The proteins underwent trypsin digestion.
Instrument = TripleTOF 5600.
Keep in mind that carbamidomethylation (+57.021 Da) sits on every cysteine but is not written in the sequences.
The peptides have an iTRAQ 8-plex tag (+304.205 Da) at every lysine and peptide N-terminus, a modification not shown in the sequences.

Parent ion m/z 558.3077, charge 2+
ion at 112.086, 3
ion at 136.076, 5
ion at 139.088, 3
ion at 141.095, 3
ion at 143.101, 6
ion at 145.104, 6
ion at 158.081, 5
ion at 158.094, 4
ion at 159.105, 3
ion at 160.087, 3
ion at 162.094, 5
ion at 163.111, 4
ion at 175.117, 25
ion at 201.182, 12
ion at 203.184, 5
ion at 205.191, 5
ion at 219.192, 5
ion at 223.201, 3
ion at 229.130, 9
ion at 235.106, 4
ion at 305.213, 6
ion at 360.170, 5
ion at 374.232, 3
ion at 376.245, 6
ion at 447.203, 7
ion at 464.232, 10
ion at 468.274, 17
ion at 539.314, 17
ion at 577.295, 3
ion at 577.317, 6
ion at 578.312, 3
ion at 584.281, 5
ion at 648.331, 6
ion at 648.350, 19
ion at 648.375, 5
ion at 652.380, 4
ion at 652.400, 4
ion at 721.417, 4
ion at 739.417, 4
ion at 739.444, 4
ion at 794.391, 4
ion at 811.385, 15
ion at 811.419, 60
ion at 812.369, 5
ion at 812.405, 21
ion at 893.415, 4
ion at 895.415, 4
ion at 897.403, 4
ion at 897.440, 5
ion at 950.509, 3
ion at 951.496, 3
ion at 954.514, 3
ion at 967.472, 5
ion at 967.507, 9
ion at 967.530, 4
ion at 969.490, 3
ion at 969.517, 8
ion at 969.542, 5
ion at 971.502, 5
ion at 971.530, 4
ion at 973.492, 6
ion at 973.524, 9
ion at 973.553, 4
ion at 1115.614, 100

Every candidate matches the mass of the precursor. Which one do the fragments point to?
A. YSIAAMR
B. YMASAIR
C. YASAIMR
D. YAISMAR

The peptide is YAISMAR (D).

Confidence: 99%
Ions assigned: imm R-NH3 at 112.086, imm Y at 136.076, y1-NH3 at 158.094, y1 at 175.117, y2-NH3 at 229.130, tag ion at 305.213, y3-NH3 at 360.170, y4-NH3 at 447.203, y4 at 464.232, b1 at 468.274, b2 at 539.314, y5 at 577.317, y6 at 648.350, b3 at 652.400, b4-H2O at 721.417, b4 at 739.417, p at 1115.614